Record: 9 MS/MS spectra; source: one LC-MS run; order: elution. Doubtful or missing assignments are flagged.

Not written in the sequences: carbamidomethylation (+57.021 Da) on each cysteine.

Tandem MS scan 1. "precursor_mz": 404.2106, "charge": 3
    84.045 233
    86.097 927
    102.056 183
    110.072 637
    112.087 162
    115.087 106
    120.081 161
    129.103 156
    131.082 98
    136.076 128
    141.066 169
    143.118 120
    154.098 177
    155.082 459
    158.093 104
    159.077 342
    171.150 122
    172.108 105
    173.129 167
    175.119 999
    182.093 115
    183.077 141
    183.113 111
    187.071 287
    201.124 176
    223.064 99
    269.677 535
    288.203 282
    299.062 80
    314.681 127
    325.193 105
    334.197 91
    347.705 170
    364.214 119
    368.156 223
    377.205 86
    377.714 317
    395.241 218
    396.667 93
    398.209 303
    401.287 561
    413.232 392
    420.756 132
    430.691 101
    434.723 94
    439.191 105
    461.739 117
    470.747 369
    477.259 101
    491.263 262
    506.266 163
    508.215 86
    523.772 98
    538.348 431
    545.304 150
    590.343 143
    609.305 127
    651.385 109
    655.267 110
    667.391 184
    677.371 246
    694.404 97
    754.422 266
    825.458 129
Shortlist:
1) QAADASEHLIR | firm, 99%
Ions assigned: y1 at 175.119, y2 at 288.203, y3 at 401.287, y4 at 538.348, y4^2 at 269.677, y5 at 667.391, y5^2 at 334.197, y6 at 754.422, y6^2 at 377.714, y7 at 825.458, y7^2 at 413.232, y8^2 at 470.747, y9^2 at 506.266, y1-NH3 at 158.093, y5-H2O^2 at 325.193, y8-H2O^2 at 461.739, b2-H2O at 182.093, b2-NH3 at 183.077, b4-H2O at 368.156, b5-H2O at 439.191, b7-H2O at 655.267, b8-H2O^2 at 396.667, a2 at 172.108, precursor-H2O^3 at 398.209, int AS-CO at 131.082, int AS-H2O at 141.066, int AS at 159.077, int AD at 187.071, imm E-H2O at 84.045, imm L/I at 86.097, imm E at 102.056, imm H at 110.072, imm R-NH3 at 112.087

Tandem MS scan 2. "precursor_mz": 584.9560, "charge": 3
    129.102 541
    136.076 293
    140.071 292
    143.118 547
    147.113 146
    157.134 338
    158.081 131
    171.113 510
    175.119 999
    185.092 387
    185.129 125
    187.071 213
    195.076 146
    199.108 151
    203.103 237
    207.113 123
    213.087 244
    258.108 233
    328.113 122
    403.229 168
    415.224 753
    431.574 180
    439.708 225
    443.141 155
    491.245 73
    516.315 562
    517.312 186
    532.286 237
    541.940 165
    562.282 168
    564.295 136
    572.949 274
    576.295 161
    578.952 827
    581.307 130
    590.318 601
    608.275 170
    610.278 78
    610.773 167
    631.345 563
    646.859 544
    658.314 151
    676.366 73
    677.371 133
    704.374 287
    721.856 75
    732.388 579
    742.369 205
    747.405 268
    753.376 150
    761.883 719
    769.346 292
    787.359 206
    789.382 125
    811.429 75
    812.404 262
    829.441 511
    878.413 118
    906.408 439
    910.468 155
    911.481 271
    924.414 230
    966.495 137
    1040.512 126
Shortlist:
1) ETDDLGRHPTDLVER | firm, 99%
Ions assigned: y1 at 175.119, y3 at 403.229, y4 at 516.315, y5 at 631.345, y6 at 732.388, y7 at 829.441, y7^2 at 415.224, y8 at 966.495, y10^2 at 590.318, y11^2 at 646.859, y12^2 at 704.374, y13^2 at 761.883, y14^2 at 812.404, y14^3 at 541.940, b7 at 787.359, b8 at 924.414, y7-H2O at 811.429, y10-H2O^2 at 581.307, y13-NH3^2 at 753.376, b2-H2O at 213.087, b3-H2O at 328.113, b4-H2O at 443.141, b7-H2O at 769.346, b8-H2O at 906.408, b11-H2O^2 at 610.278, b11-NH3^2 at 610.773, a2 at 203.103, precursor-H2O^3 at 578.952, int LG-CO at 143.118, int LG at 171.113, int PT at 199.108

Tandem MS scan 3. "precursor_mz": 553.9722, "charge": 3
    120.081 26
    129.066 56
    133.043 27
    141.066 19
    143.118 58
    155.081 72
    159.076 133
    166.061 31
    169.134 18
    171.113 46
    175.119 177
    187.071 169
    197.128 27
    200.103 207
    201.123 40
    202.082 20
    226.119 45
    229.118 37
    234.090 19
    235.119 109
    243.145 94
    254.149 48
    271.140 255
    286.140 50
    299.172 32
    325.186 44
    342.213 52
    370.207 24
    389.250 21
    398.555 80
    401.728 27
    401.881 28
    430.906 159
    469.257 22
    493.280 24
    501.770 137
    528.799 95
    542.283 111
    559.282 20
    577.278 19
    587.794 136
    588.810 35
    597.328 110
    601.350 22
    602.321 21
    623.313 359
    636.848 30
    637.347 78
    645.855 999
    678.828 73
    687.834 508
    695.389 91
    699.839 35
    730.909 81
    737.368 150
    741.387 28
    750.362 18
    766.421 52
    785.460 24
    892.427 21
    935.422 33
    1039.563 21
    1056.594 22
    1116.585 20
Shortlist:
1) GAAAVPHAAEAIAAAGRR | firm, 99%
Ions assigned: y1 at 175.119, y6 at 601.350, y10^2 at 493.280, y11 at 1056.594, y11^2 at 528.799, y12^2 at 597.328, y13^2 at 645.855, y14^2 at 695.389, y15^2 at 730.909, y16^2 at 766.421, b2 at 129.066, b3 at 200.103, b4 at 271.140, b5 at 370.207, y11-NH3 at 1039.563, y12-NH3^2 at 588.810, y13-NH3^2 at 637.347, a4 at 243.145, a5 at 342.213, int AV-CO at 143.118, int VP-CO at 169.134, int AV at 171.113, int VP at 197.128, int PH at 235.119

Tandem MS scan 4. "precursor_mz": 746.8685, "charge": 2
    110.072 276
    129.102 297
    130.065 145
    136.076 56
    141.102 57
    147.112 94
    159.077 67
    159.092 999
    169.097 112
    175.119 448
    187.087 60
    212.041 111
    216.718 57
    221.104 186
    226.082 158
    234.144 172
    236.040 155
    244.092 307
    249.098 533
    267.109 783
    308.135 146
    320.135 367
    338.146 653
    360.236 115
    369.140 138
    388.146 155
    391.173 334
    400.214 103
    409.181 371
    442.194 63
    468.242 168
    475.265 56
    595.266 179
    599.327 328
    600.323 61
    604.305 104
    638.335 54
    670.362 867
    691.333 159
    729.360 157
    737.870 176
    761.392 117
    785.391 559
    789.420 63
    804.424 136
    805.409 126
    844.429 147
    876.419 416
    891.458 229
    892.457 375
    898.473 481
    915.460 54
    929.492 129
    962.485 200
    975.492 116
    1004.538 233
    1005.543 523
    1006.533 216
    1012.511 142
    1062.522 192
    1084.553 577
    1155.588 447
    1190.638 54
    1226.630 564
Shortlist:
1) EHAAWLDAPAAGQR | firm, 99%
Ions assigned: y1 at 175.119, y6 at 599.327, y7 at 670.362, y8 at 785.391, y9 at 898.473, y10 at 1084.553, y11 at 1155.588, y12 at 1226.630, b2 at 267.109, b3 at 338.146, b4 at 409.181, b5 at 595.266, b2-H2O at 249.098, b3-H2O at 320.135, b4-H2O at 391.173, precursor-H2O^2 at 737.870, int AP-CO at 141.102, int AP at 169.097, imm H at 110.072, imm W at 159.092
Looks chimeric with: TDNGVLSLTDDKGR (2+), giving y3 at 360.236, b4 at 388.146, y4 at 475.265, y6 at 691.333, y7 at 804.424, y8 at 891.458, y9 at 1004.538

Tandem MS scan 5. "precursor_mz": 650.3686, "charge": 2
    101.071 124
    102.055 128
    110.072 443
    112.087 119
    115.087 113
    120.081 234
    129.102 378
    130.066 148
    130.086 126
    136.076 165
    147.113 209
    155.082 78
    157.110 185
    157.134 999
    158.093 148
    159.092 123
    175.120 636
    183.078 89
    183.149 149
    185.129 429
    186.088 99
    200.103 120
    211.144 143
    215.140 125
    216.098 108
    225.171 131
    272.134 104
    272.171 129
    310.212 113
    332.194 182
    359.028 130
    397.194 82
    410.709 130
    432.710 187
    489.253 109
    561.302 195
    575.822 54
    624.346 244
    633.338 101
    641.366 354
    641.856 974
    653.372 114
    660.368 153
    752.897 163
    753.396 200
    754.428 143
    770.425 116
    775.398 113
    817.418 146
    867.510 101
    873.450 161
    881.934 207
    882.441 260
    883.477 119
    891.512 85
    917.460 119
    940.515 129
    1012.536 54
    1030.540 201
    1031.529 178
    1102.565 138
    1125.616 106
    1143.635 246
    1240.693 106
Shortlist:
1) RIISWNLGAGGR | good, 90%
Ions assigned: y1 at 175.120, y9 at 917.460, y10 at 1030.540, y11 at 1143.635, b6 at 770.425, b11 at 1125.616, y1-H2O at 157.110, y1-NH3 at 158.093, y3-NH3 at 272.134, y10-H2O at 1012.536, b6-NH3 at 753.396, precursor-H2O^2 at 641.366, precursor-NH3^2 at 641.856, int GAG at 186.088, imm R-NH3 at 112.087, imm W at 159.092

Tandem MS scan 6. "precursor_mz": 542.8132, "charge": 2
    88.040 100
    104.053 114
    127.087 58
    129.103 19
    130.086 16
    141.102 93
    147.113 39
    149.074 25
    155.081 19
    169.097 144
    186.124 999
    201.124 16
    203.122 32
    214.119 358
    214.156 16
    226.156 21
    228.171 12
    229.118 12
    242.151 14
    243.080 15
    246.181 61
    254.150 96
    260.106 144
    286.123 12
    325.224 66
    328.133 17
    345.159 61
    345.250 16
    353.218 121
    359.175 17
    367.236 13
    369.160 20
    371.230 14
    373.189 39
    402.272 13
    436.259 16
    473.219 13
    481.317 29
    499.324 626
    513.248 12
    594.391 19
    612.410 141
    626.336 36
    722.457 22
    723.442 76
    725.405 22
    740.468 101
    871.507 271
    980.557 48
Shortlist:
1) NVMQIPGVVK | firm, 99%
Ions assigned: y1 at 147.113, y2 at 246.181, y3 at 345.250, y4 at 402.272, y5 at 499.324, y6 at 612.410, y7 at 740.468, y8 at 871.507, y8^2 at 436.259, b2 at 214.119, b3 at 345.159, b4 at 473.219, y1-H2O at 129.103, y1-NH3 at 130.086, y2-H2O at 228.171, y7-NH3 at 723.442, b3-NH3 at 328.133, a2 at 186.124, int PG-CO at 127.087, int PG at 155.081, int QI-CO at 214.156, int QI at 242.151, int PGV at 254.150, int MQ at 260.106, int PGVV at 353.218, int VMQ at 359.175, int IPGV at 367.236, int MQI at 373.189, imm M at 104.053

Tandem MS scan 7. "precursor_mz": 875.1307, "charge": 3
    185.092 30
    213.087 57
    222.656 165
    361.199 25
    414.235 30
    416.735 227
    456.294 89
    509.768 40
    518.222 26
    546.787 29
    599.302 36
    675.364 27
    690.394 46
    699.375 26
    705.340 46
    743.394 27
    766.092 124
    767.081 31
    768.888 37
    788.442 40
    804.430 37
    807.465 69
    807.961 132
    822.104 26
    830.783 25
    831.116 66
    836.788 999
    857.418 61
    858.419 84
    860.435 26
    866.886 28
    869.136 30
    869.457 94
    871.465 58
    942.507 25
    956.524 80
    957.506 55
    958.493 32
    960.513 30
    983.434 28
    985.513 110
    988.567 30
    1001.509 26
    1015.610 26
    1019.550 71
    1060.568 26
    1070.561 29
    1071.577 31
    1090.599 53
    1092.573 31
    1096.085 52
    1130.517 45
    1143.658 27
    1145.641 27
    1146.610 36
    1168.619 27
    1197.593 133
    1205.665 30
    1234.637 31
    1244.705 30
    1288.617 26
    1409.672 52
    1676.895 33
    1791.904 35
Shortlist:
1) DPDVERPGILLIGTEADTTADRLR | good, 90%
Ions assigned: y3^2 at 222.656, y7^2 at 416.735, y9^2 at 509.768, y18^2 at 956.524, y21^3 at 766.092, y22^3 at 804.430, y23^3 at 836.788, b2 at 213.087, b10 at 1092.573, b10^2 at 546.787, b11 at 1205.665, b16 at 1676.895, b17 at 1791.904, y9-NH3 at 1001.509, y12-NH3 at 1288.617, y20-NH3^2 at 1090.599, a2 at 185.092, precursor-H2O^3 at 869.136, precursor-NH3^3 at 869.457

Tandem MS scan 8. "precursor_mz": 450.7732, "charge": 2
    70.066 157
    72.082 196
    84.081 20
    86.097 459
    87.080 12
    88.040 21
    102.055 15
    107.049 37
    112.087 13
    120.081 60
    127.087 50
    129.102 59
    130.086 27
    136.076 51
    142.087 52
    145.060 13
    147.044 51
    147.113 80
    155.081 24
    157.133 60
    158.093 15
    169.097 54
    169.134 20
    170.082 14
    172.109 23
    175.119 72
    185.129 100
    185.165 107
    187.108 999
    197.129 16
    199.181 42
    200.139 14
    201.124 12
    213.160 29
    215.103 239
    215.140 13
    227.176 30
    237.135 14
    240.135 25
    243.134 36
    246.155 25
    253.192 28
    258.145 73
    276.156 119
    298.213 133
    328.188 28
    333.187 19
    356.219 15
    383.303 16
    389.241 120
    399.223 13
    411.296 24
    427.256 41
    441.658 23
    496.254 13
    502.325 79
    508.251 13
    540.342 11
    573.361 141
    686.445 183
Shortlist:
1) DVLAIIEK | firm, 99%
Ions assigned: y1 at 147.113, y2 at 276.156, y3 at 389.241, y4 at 502.325, y5 at 573.361, y6 at 686.445, b2 at 215.103, b3 at 328.188, b4 at 399.223, y1-H2O at 129.102, y1-NH3 at 130.086, y2-H2O at 258.145, a1 at 88.040, a2 at 187.108, int LA-CO at 157.133, int LA at 185.129, int VL-CO at 185.165, int II-CO at 199.181, int VL at 213.160, int IE-CO at 215.140, int II at 227.176, int IE at 243.134, int LAI at 298.213, int IIE at 356.219, int LAII at 411.296, int AIIE at 427.256, imm V at 72.082, imm K-NH3 at 84.081, imm L/I at 86.097, imm E at 102.055

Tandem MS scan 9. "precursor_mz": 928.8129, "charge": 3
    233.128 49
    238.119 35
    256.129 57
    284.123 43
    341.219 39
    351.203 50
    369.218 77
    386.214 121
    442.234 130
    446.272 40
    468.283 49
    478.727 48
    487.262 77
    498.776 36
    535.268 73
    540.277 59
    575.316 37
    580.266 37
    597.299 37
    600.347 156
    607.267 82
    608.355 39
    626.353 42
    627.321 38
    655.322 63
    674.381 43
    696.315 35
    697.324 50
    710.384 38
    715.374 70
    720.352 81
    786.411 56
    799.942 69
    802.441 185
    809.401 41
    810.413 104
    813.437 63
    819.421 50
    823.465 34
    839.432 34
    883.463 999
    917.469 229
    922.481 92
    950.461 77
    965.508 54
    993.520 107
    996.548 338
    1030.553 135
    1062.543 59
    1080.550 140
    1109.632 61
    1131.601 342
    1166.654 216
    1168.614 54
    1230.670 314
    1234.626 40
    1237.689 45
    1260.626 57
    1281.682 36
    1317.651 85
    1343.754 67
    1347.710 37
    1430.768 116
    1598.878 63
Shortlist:
1) SVPYSEATIGHLVIGPGGVMVLGSDNSK | tentative, 60%
Ions assigned: y6 at 607.267, y7 at 720.352, y8 at 819.421, y9 at 950.461, y13 at 1260.626, y14 at 1317.651, y17-NH3^2 at 813.437

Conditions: The specimen is from Frankia alni ACN14a. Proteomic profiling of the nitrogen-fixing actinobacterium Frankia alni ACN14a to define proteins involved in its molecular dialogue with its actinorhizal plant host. Conditions of this sample: strain: ACN14a. Enzymatic digestion was performed using trypsin. The instrument used was Q Exactive.